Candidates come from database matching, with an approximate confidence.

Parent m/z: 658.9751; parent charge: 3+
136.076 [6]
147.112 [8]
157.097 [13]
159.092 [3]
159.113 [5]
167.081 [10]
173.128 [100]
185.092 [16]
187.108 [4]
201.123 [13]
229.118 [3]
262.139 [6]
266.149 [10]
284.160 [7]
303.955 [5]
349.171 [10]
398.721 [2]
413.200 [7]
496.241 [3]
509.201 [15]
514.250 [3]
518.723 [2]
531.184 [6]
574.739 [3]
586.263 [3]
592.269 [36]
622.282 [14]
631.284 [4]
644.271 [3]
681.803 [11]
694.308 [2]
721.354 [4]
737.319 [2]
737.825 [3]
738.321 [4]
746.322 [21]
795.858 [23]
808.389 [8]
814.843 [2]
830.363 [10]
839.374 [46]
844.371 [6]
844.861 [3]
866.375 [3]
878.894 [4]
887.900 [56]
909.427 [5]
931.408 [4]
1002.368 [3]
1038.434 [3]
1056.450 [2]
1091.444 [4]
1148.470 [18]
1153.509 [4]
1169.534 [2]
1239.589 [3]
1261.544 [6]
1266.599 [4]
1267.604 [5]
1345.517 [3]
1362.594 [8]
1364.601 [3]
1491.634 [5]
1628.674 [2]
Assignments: none made
Possible sequences: unassigned

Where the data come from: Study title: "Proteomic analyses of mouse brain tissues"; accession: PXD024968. Derived from Mus musculus. Digested with trypsin. For these measurements the instrument was Q Exactive HF and fragmentation was done by HCD.